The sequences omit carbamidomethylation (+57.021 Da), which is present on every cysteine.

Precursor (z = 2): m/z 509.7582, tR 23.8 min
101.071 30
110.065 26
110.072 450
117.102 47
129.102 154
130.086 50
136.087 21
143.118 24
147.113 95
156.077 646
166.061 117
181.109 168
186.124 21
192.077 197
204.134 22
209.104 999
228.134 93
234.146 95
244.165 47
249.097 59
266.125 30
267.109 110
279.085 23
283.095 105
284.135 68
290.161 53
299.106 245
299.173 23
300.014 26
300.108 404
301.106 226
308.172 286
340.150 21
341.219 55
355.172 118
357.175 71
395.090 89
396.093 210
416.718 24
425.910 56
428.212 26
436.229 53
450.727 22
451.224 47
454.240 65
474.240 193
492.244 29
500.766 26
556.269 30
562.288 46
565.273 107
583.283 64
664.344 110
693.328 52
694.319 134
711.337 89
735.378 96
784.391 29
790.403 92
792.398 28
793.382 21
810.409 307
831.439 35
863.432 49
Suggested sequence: AHVQEVAQH (confidence 99%)
Chemical formula: C43H67N15O14
Precursor error: +2.6 ppm
Bonds covered: 8 of 8
Protein match: Kinectin (KTN1, Q86UP2)
Location: 909-917
Protein's organism: Homo sapiens
Observed mass: 1017.502 Da
Residues whose order the peaks leave open: none
Peaks accounted for: 209.104 = b2+, 156.077 = y1+, 110.072 = imm H, 810.409 = y7+, 308.172 = b3+, 474.240 = y8++, 181.109 = a2+, 694.319 = y6-NH3+, 355.172 = y3+, 664.344 = b6+, 267.109 = y2-NH3+, 565.273 = b5+, 735.378 = b7+, 228.134 = int. VQ, 711.337 = y6+, 357.175 = int. VQE, 284.135 = y2+, 454.240 = y4+, 583.283 = y5+, 290.161 = b3-H2O+, 436.229 = b4+, 693.328 = y6-H2O+, 863.432 = b8+, 266.125 = y2-H2O+, 101.071 = imm Q, 792.398 = y7-H2O+, 428.212 = int. QEVA, 299.173 = int. VAQ, 793.382 = y7-NH3+

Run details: The sample comes from Homo sapiens. Conditions of this sample: material: colorectal tissue, microdissected cells (FFPE); clinical group: normal mucosa. Acquired with HCD fragmentation.